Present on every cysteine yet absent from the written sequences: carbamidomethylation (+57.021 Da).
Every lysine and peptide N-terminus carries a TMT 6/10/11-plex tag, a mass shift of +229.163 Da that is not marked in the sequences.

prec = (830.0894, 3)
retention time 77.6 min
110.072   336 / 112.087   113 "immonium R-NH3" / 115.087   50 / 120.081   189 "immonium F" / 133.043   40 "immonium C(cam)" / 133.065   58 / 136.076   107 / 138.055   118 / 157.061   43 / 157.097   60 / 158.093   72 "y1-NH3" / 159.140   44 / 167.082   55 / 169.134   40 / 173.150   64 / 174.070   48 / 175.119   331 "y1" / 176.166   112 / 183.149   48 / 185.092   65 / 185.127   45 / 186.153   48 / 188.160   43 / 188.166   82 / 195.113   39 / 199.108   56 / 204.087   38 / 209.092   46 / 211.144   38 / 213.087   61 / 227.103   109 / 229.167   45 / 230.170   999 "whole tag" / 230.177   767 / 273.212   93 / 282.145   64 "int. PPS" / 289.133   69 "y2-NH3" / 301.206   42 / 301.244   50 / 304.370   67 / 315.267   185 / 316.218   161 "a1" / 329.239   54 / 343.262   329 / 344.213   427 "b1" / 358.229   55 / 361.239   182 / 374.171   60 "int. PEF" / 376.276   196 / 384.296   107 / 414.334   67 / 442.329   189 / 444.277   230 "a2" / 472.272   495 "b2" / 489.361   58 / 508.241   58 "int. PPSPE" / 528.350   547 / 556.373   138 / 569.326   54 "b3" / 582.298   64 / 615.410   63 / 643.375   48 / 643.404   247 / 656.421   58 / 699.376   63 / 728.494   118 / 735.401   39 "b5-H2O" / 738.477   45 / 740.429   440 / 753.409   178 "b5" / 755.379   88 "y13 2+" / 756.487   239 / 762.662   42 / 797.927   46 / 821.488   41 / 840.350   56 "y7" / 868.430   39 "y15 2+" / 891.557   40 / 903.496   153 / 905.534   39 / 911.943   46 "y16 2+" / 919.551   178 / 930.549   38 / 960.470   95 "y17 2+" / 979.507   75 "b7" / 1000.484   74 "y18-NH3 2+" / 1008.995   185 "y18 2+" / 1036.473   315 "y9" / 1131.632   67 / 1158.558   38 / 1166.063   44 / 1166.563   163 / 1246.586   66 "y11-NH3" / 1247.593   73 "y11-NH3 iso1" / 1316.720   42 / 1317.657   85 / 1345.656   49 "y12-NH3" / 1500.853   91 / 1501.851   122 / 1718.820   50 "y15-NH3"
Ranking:
1) NQPPSPEFVARPVGVCSMMR | 0.90
Calculated mass: 2487.2388 Da | Explained intensity: 39% | Bond coverage: 9 of 19 | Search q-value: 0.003 | Protein: Guanidino acid hydrolase, mitochondrial (AGMAT, Q9BSE5) | Location: 42-61 | Taxon: Homo sapiens | Order taken from the database: P6-E7, F8-R11, P12-V13, G14-M19

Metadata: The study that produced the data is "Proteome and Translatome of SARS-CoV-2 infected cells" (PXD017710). This sample is of Homo sapiens origin. Recorded for this sample: run type: fraction series; material: cells; fraction: 7. The peptides come from proteins digested with trypsin. How were the spectra acquired? On Q Exactive HF, using HCD.